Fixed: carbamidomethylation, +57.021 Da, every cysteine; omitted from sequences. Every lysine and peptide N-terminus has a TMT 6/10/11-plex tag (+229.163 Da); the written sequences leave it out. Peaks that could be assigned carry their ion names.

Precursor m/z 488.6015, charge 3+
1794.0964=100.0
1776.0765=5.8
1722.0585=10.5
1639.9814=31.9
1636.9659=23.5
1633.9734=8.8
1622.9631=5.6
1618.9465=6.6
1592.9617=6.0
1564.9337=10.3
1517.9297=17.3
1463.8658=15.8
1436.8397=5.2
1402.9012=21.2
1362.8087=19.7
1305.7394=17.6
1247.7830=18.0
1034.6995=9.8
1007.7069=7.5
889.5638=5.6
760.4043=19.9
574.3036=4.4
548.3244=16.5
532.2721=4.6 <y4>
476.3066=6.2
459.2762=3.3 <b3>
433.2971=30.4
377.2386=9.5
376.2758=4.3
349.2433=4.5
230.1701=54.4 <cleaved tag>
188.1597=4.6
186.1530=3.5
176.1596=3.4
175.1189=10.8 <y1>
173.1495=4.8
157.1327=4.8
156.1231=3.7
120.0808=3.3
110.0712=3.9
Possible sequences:
1) ASATSATLELDR (prob. 90%)
Precursor mass error: -0.2 ppm
Explained intensity: 13%
Bond coverage: 3 of 11
From protein: Transforming growth factor beta-1-induced transcript 1 protein (TGFB1I1, O43294)
Position in protein: 149-160
Precursor neutral mass: 1462.783 Da

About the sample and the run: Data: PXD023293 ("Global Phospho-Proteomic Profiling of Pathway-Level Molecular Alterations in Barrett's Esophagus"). The biological source of the sample is Homo sapiens. The sample: material: esophageal biopsy; multiplexed: Barrett's esophagus, paired adjacent normal and non-Barrett's control biopsies. Proteins were digested with trypsin. Analysis was carried out on Q Exactive HF-X. Fragment peaks have been charge-reduced to 1+ wherever their charge could be determined.